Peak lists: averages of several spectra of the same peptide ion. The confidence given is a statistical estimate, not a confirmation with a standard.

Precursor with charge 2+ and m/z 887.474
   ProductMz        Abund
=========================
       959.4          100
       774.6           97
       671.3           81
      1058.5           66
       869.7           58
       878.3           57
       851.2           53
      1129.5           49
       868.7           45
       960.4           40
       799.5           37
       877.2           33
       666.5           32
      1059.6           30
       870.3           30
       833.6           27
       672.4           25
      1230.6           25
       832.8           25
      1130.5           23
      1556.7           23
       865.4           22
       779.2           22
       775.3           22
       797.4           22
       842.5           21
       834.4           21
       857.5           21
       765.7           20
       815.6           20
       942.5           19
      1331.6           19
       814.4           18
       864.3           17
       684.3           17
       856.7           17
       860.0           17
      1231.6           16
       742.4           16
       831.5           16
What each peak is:
959.4,y8
774.6,y14^2
671.3,y6
1058.5,y9
878.3,parent-H2O^2
1129.5,y10
960.4,y8 13C
799.5,y7
666.5,y12^2
1059.6,y9 13C
672.4,y6 13C
1230.6,y11
1130.5,y10 13C
1556.7,b14
797.4,b8-H2O
942.5,y8-NH3
1331.6,y12
814.4,b15^2
1231.6,y11 13C
Candidate sequences:
#1 LISETTAVC[Carbamidomethyl]KPEQVAK (prob. 99%)
Mods: carbamidomethylation on C9
Elemental formula: C76H132N20O26S
Theoretical neutral mass: 1772.9342 Da
Residues the ladder does not order: S3-E4, P11-V14

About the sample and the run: The sample under study is from Rattus norvegicus. Fragmentation type: CID. Expect fragment mass errors of up to 0.5 m/z.